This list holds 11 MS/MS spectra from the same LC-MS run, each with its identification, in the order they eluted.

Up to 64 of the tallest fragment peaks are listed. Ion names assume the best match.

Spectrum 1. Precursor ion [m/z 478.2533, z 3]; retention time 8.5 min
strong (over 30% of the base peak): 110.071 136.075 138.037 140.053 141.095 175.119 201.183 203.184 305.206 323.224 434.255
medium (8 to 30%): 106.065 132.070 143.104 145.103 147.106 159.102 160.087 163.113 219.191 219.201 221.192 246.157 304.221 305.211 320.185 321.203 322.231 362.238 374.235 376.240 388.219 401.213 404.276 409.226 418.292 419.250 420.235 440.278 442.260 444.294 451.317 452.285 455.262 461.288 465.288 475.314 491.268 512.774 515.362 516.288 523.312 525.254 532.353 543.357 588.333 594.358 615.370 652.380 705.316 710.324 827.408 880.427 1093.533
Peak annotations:
imm Y 136.08
y(1) 175.12
y(3) 409.23
b(2)-NH3 543.36
b(6)++ 512.77
b(5)++ 455.26
y(6) 710.32
Likeliest peptide: (+304.21)-RVYADDSFR, probability 0.90
Modifications: an iTRAQ 8-plex tag on the N-terminus
Monoisotopic mass: 1431.7413 Da
Protein: Uncharacterized protein (Ahy_B06g086102, A0A444YWP8)

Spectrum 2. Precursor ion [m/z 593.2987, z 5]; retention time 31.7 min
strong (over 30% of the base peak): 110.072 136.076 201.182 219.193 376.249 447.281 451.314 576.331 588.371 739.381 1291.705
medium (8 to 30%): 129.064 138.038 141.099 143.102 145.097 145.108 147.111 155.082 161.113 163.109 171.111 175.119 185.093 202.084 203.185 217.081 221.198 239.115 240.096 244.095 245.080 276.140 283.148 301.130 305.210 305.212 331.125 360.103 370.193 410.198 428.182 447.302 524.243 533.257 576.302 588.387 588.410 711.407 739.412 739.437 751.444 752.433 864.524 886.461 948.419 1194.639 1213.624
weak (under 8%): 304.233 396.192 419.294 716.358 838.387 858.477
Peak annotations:
b(3) 576.33
imm Y 136.08
b(1) 376.25
y(1) 451.31
b(2) 447.28
b(4) 739.38
imm H 110.07
y(8) 1291.71
y(2) 588.37
b(5) 886.46
y(3) 751.44
cleaved tag 305.21
int PS 185.09
int SNE 331.13
int NE 244.10
int SN 202.08
int AV 171.11
b(8) 1213.62
y(7) 1194.64
y(4) 864.52
int DED 360.10
int YH 301.13
a(2) 419.29
Likeliest peptide: (+304.21)-AAEYFQQAVDEDPSNELYHK(+304.21), probability 0.99
Modifications: an iTRAQ 8-plex tag on the N-terminus and an iTRAQ 8-plex tag on K20
Monoisotopic mass: 2961.4606 Da
Protein: Mitochondrial import receptor subunit TOM20 (Ahy_B10g106081, A0A444X9R9)

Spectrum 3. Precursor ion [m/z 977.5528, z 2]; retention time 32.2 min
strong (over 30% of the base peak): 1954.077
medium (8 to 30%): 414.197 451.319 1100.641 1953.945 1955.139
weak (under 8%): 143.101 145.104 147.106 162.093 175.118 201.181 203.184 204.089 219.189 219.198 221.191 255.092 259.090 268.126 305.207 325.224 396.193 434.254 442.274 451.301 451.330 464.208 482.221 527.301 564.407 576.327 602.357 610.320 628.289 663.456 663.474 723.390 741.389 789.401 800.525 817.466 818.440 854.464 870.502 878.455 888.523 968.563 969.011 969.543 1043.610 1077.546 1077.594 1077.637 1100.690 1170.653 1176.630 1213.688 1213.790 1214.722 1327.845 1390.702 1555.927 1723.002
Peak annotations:
y(7) 1100.64
y(1) 451.32
y(2) 564.41
y(13)++ 870.50
b(7) 741.39
y(4) 800.53
y(3) 663.47
precursor-H2O++ 968.56
b(13) 1390.70
b(8) 854.46
b(6) 628.29
y(11) 1555.93
y(13)-NH3 1723.00
b(5)-H2O 482.22
y(6) 1043.61
Likeliest peptide: (+42.01)-ATPSTQIIGGWHVIK(+304.21), probability 0.99
Modifications: acetylation on the N-terminus and an iTRAQ 8-plex tag on K15
Monoisotopic mass: 1953.0991 Da
Protein: Cystatin domain-containing protein (Ahy_B01g051627, A0A445AMF4)

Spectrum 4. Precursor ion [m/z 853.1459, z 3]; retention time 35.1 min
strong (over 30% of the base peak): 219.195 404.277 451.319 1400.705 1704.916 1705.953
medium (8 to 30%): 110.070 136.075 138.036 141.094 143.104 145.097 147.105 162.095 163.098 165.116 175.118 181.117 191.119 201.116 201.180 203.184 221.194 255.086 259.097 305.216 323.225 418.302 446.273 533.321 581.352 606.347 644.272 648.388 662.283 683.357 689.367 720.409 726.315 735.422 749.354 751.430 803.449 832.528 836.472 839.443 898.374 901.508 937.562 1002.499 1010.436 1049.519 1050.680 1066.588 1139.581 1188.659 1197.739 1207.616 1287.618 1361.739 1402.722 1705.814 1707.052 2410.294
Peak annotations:
y(7) 689.37
y(1) 175.12
y(4) 446.27
b(5) 1197.74
b(4) 1050.68
y(12)-H2O 1188.66
y(9) 901.51
Likeliest peptide: (+304.21)-K(+304.21)AELFPGSAFVIGADTAVR, probability 0.90
Modifications: an iTRAQ 8-plex tag on the N-terminus and an iTRAQ 8-plex tag on K1
Monoisotopic mass: 2556.4525 Da

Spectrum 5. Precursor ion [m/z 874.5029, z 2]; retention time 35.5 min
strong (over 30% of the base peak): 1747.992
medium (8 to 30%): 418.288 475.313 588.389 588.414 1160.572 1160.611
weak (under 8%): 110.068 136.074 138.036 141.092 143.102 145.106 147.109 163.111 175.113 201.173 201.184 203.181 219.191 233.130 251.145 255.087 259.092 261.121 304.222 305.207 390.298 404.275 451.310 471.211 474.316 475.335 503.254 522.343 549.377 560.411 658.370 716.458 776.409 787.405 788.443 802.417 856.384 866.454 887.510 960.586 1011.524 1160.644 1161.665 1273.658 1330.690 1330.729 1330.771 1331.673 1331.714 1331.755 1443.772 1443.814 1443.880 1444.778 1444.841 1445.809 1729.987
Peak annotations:
y(10) 1160.61
b(2) 475.31
b(3) 588.41
a(3) 560.41
y(12) 1330.73
int PYIE 503.25
y(6) 658.37
a(1) 390.30
imm Y 136.07
y(7) 787.41
Likeliest peptide: (+304.21)-LGIPYIELNAQGR, probability 0.90
Modifications: an iTRAQ 8-plex tag on the N-terminus
Monoisotopic mass: 1746.9935 Da

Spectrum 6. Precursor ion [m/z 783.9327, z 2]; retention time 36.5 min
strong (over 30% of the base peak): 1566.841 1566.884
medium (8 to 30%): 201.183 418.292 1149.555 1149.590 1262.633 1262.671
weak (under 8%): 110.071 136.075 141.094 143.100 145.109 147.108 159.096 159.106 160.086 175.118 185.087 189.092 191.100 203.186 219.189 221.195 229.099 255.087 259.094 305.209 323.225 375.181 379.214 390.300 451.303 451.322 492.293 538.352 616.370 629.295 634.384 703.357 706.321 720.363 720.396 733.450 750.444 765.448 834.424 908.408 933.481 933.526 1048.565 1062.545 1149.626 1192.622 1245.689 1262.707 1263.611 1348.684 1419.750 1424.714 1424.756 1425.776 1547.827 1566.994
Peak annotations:
b(1) 418.29
y(10) 1149.56
y(6) 720.40
y(1) 175.12
y(6)-NH3 703.36
y(7) 834.42
a(1) 390.30
y(3) 379.21
y(4) 492.29
y(8) 933.48
b(3)-H2O 616.37
b(9) 1245.69
b(4) 733.45
y(9) 1062.55
Likeliest peptide: (+304.21)-LSEVNPMLGFR, probability 0.90
Modifications: an iTRAQ 8-plex tag on the N-terminus
Monoisotopic mass: 1565.8543 Da

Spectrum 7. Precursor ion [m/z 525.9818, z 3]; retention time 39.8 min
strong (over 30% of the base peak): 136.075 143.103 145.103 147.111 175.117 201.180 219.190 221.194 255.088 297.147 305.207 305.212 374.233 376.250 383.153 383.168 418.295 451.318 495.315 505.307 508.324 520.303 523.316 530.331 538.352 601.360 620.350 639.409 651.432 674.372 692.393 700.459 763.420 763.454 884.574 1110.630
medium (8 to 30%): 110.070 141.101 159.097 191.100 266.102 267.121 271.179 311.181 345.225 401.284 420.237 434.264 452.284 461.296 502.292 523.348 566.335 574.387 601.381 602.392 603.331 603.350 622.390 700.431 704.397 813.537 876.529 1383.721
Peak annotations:
y(5) 601.36
b(5) 763.42
y(1) 175.12
b(4) 692.39
b(2) 520.30
cleaved tag 305.21
y(4) 530.33
b(4)-H2O 674.37
b(3)-H2O 603.33
y(2)-NH3 271.18
y(8)-NH3++ 434.26
y(6) 700.43
y(3) 401.28
b(2)-H2O 502.29
Likeliest peptide: (+304.21)-SQTAALVAEIIR, probability 0.99
Modifications: an iTRAQ 8-plex tag on the N-terminus
Monoisotopic mass: 1574.9299 Da

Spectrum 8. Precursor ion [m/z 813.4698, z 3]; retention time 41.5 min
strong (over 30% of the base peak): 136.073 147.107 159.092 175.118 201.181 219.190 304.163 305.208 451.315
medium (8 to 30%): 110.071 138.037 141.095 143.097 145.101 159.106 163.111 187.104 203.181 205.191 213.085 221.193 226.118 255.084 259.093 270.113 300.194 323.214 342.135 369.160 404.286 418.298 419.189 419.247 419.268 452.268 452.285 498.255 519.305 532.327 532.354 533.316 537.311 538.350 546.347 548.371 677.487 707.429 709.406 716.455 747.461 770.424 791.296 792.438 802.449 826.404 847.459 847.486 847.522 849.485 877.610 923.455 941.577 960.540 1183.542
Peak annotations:
y(1) 451.32
b(1) 419.25
b(5) 847.49
y(3) 677.49
y(5) 877.61
Likeliest peptide: (+304.21)-NLLSDLANSNNTTVLLK(+304.21), probability 0.90
Modifications: an iTRAQ 8-plex tag on the N-terminus and an iTRAQ 8-plex tag on K17
Monoisotopic mass: 2437.4002 Da
Protein: Flavonoid 3'-monooxygenase (Ahy_A09g045386, A0A445BM96)

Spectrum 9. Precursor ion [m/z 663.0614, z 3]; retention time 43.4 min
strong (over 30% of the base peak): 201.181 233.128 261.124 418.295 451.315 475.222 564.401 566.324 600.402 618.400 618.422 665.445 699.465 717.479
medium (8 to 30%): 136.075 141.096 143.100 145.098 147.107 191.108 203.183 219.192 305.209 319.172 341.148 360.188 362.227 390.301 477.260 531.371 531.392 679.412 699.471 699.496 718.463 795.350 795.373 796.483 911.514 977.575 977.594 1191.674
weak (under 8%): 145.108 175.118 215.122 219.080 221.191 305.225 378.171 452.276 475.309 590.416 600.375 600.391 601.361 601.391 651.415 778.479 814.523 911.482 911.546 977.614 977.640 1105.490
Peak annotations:
b(4) 717.48
b(1) 418.30
y(1) 451.32
b(3)-H2O 600.40
int PY-CO 233.13
y(2) 564.40
b(3) 618.40
int PY 261.12
y(3) 665.45
b(2) 531.37
imm Y 136.08
b(6) 977.59
y(5) 911.51
cleaved tag 305.21
b(8) 1191.67
y(4) 796.48
int VPY 360.19
b(4)-H2O 699.47
a(1) 390.30
y(4)-H2O 778.48
b(5) 814.52
a(3) 590.42
Likeliest peptide: (+304.21)-LISVPYVDMTLK(+304.21), probability 0.99
Modifications: an iTRAQ 8-plex tag on the N-terminus and an iTRAQ 8-plex tag on K12
Monoisotopic mass: 1986.1685 Da

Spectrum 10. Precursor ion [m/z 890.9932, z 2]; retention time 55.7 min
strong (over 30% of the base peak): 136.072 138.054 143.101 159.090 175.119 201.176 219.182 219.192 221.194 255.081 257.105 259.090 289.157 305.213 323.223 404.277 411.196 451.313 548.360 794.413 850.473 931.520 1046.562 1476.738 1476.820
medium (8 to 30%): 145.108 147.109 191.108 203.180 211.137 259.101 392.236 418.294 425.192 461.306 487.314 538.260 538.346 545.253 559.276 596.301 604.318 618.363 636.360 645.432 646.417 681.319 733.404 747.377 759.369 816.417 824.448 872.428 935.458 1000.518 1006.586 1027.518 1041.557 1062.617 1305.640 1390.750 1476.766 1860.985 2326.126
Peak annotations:
cleaved tag 305.21
b(5) 850.47
y(9) 1046.56
y(8) 931.52
y(2) 289.16
y(1) 175.12
b(3)-H2O 618.36
b(7) 1062.62
b(2)-H2O 487.31
b(3) 636.36
Likeliest peptide: (+304.21)-SLMVDLVSTLENR, probability 0.90
Modifications: an iTRAQ 8-plex tag on the N-terminus
Monoisotopic mass: 1779.9707 Da

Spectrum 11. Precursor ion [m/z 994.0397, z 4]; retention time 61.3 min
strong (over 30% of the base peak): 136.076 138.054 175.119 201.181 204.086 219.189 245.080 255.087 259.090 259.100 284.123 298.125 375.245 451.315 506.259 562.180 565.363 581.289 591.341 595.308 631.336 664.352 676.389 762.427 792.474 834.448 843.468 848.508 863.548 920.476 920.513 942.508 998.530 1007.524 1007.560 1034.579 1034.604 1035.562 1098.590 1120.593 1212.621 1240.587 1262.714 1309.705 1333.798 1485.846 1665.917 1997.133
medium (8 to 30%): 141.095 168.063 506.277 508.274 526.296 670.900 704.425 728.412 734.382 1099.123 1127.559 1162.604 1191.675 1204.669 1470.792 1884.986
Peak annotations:
y(9) 1007.52
b(9)++ 843.47
b(12) 1997.13
y(8) 920.48
b(14)++ 1098.59
y(1) 175.12
b(11)++ 942.51
b(13)++ 1034.58
y(10) 1120.59
b(9)-H2O++ 834.45
y(6) 734.38
b(16)++ 1204.67
y(4) 506.28
b(6)++ 670.90
b(7)++ 728.41
Likeliest peptide: (+304.21)-FK(+304.21)DDLIDETPTLAQVLSSEAAISSVLDMSIR, probability 0.90
Modifications: an iTRAQ 8-plex tag on the N-terminus and an iTRAQ 8-plex tag on K2
Monoisotopic mass: 3972.1227 Da

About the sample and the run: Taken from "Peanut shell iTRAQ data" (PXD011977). Biological source: Arachis hypogaea. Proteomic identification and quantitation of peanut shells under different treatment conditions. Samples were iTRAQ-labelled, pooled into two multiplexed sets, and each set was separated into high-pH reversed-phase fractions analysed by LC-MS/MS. Digestion enzyme: trypsin. Which instrument? TripleTOF 5600.